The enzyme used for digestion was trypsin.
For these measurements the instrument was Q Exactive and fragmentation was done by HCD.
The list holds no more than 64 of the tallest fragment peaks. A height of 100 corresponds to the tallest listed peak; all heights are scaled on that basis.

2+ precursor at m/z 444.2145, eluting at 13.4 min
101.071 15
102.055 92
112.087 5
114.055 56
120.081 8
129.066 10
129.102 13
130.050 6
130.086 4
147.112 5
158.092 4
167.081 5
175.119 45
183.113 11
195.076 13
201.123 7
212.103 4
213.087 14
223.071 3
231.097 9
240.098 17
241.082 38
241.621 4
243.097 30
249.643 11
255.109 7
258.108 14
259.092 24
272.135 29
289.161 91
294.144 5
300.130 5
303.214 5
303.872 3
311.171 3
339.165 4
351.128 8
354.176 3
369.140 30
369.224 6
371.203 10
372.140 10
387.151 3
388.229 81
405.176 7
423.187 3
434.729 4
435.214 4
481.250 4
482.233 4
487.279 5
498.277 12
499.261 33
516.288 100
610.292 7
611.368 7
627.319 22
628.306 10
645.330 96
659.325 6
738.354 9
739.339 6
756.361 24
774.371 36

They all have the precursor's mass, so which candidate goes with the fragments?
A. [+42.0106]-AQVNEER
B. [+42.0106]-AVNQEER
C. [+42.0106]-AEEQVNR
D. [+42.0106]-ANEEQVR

[+42.0106]-AEEQVNR, choice C.

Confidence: 99%
Peak annotations: 101.071 is Imm-Q; 102.055 is Imm-E; 112.087 is Imm-R-NH3; 114.055 is b(1); 158.092 is y(1)-NH3; 175.119 is y(1); 231.097 is EE-CO internal; 240.098 is EQ-H2O internal; 241.082 is EE-H2O internal; 243.097 is b(2); 258.108 is EQ internal; 259.092 is EE internal; 272.135 is y(2)-NH3; 289.161 is y(2); 369.140 is EEQ-H2O internal; 371.203 is y(3)-NH3; 372.140 is b(3); 387.151 is EEQ internal; 388.229 is y(3); 498.277 is y(4)-H2O; 499.261 is y(4)-NH3; 516.288 is y(4); 627.319 is y(5)-H2O; 628.306 is y(5)-NH3; 645.330 is y(5); 756.361 is y(6)-H2O; 774.371 is y(6)